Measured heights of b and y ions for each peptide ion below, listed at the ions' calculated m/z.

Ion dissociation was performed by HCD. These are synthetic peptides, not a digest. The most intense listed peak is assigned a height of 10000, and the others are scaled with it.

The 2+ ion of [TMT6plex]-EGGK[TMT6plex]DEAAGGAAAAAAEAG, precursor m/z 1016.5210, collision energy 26
mz 276.119 intensity 100 (y3)
mz 359.213 intensity 400 (b1)
mz 418.193 intensity 100 (y5)
mz 489.230 intensity 200 (y6)
mz 560.267 intensity 200 (y7)
mz 631.305 intensity 100 (y8)
mz 637.343 intensity 100 (b9^2+)
mz 665.854 intensity 200 (b10^2+)
mz 701.372 intensity 700 (b11^2+)
mz 736.891 intensity 1600 (b12^2+)
mz 772.409 intensity 3201 (b13^2+)
mz 807.928 intensity 5400 (b14^2+)
mz 816.385 intensity 100 (y11)
mz 843.447 intensity 6699 (b15^2+)
mz 878.965 intensity 5898 (b16^2+)
mz 943.486 intensity 10000 (b17^2+)
mz 945.541 intensity 900 (b5)
mz 979.005 intensity 6699 (b18^2+)
mz 1074.583 intensity 200 (b6)
mz 1087.501 intensity 200 (y14)
mz 1145.620 intensity 200 (b7)
mz 1216.657 intensity 300 (b8)
mz 1273.679 intensity 100 (b9)
mz 1401.737 intensity 200 (b11)
mz 1472.775 intensity 200 (b12)
mz 1543.812 intensity 200 (b13)

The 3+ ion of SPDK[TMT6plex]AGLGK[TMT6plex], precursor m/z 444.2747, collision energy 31
mz 185.092 intensity 1100 (b2)
mz 300.119 intensity 1400 (b3)
mz 329.192 intensity 4099 (b4^2+)
mz 364.711 intensity 900 (b5^2+)
mz 376.276 intensity 3799 (y1)
mz 393.221 intensity 900 (b6^2+)
mz 433.297 intensity 10000 (y2)
mz 449.763 intensity 600 (b7^2+)
mz 516.352 intensity 2600 (y6^2+)
mz 546.381 intensity 3101 (y3)
mz 573.866 intensity 3301 (y7^2+)
mz 603.403 intensity 6299 (y4)
mz 622.392 intensity 200 (y8^2+)
mz 657.377 intensity 400 (b4)
mz 674.440 intensity 2800 (y5)
mz 785.435 intensity 1000 (b6)

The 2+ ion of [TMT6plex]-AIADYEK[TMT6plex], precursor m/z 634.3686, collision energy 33
mz 301.207 intensity 7500 (b1)
mz 376.276 intensity 5400 (y1)
mz 414.291 intensity 5898 (b2)
mz 485.328 intensity 2400 (b3)
mz 505.318 intensity 1801 (y2)
mz 600.355 intensity 10000 (b4)
mz 668.382 intensity 9199 (y3)
mz 763.419 intensity 1200 (b5)
mz 783.409 intensity 2500 (y4)
mz 854.446 intensity 3799 (y5)
mz 892.461 intensity 2100 (b6)
mz 967.530 intensity 3201 (y6)

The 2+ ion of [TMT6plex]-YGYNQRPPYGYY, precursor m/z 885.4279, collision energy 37
mz 182.081 intensity 300 (y1)
mz 345.145 intensity 400 (y2)
mz 393.234 intensity 1801 (b1)
mz 402.166 intensity 200 (y3)
mz 450.255 intensity 2300 (b2)
mz 506.264 intensity 400 (b6^2+)
mz 565.229 intensity 200 (y4)
mz 613.318 intensity 2600 (b3)
mz 662.282 intensity 1100 (y5)
mz 713.359 intensity 500 (b10^2+)
mz 727.361 intensity 2800 (b4)
mz 759.335 intensity 10000 (y6)
mz 794.891 intensity 300 (b11^2+)
mz 855.420 intensity 2200 (b5)
mz 915.436 intensity 700 (y7)
mz 1011.521 intensity 500 (b6)
mz 1043.495 intensity 600 (y8)
mz 1157.537 intensity 1000 (y9)
mz 1320.601 intensity 600 (y10)
mz 1377.622 intensity 3101 (y11)

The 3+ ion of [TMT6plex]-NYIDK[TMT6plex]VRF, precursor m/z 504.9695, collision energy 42
mz 166.086 intensity 900 (y1)
mz 322.187 intensity 1100 (y2)
mz 344.213 intensity 8599 (b1)
mz 389.760 intensity 5898 (y4^2+)
mz 421.256 intensity 800 (y3)
mz 447.274 intensity 500 (y5^2+)
mz 507.276 intensity 10000 (b2)
mz 546.826 intensity 8301 (b5^2+)
mz 585.348 intensity 800 (y7^2+)
mz 620.361 intensity 2300 (b3)
mz 735.387 intensity 6802 (b4)
mz 778.514 intensity 300 (y4)
mz 893.541 intensity 500 (y5)
mz 1006.625 intensity 600 (y6)
mz 1169.688 intensity 300 (y7)

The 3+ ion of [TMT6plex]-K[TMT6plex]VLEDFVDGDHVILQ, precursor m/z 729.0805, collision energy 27
mz 147.076 intensity 5334 (y1)
mz 260.160 intensity 6001 (y2)
mz 373.245 intensity 2000 (y3)
mz 400.294 intensity 1333 (b3^2+)
mz 464.815 intensity 667 (b4^2+)
mz 472.313 intensity 1333 (y4)
mz 522.329 intensity 4666 (b5^2+)
mz 609.372 intensity 667 (y5)
mz 645.397 intensity 1333 (b7^2+)
mz 702.911 intensity 6001 (b8^2+)
mz 781.420 intensity 1333 (y7)
mz 788.935 intensity 10000 (b10^2+)
mz 857.464 intensity 7998 (b11^2+)
mz 906.998 intensity 5334 (b12^2+)
mz 963.540 intensity 2667 (b13^2+)
mz 1020.083 intensity 667 (b14^2+)